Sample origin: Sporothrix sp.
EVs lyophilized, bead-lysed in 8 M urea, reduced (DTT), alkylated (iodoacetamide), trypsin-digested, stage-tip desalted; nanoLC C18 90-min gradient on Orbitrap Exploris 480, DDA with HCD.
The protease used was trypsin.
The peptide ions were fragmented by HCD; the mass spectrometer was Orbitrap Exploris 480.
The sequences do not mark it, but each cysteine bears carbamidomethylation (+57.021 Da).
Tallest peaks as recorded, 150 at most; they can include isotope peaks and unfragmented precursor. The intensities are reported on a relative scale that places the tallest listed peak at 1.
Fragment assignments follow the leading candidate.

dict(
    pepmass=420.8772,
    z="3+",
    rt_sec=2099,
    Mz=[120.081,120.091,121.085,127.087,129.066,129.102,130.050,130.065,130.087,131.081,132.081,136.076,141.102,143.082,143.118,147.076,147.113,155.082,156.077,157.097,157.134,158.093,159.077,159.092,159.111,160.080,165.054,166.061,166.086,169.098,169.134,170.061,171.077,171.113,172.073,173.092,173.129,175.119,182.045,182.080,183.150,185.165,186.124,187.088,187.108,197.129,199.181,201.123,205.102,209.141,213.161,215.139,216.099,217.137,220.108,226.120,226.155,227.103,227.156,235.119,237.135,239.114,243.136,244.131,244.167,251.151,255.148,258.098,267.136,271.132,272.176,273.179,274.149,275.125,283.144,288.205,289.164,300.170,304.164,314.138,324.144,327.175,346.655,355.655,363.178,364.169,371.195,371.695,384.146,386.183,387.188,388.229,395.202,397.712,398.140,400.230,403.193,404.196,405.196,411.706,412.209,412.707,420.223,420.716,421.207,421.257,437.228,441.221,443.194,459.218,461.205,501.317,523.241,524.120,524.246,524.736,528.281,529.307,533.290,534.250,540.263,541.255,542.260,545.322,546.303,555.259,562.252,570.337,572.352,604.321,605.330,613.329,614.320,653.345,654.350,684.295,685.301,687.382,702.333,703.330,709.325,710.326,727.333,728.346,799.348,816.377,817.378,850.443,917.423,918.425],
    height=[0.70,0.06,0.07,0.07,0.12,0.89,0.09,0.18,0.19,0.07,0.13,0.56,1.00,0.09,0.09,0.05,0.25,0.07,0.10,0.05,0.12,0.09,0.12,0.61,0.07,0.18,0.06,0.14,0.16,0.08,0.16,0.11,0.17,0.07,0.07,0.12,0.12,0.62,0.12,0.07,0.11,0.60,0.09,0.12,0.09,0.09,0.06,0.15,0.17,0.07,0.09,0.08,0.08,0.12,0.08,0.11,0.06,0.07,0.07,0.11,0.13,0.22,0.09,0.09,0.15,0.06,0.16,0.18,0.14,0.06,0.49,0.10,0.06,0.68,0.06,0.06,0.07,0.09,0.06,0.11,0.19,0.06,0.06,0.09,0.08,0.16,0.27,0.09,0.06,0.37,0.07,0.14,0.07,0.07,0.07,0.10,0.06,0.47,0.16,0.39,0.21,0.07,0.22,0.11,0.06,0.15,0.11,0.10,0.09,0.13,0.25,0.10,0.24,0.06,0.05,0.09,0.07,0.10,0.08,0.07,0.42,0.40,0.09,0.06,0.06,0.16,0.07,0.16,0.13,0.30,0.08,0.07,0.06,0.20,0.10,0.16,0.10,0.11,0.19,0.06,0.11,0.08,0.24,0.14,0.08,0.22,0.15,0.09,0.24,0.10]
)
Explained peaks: 175.12 = y1 +R | 304.16 = y2 +E | 441.22 = y3 +H | 555.26 = y4 +N | 702.33 = y5 +F | 816.38 = y6 +N | 917.42 = y7 +T | 459.22 = y7++ | 524.74 = y8++ +M | 213.16 = b2 +VI | 158.09 = y1-NH3 | 799.35 = y6-NH3 | 185.17 = a2 | 120.08 = Imm-F | 121.09 = Imm-F iso1 | 703.33 = y5 iso1 | 817.38 = y6 iso1 | 918.43 = y7 iso1
Proposed peptides: {"VIMTNFNHER": 0.99}
Modified residues: none
Chemical formula: C54H85N17O16S
Error: +1.3 ppm
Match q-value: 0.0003
Order taken from the database: V1-I2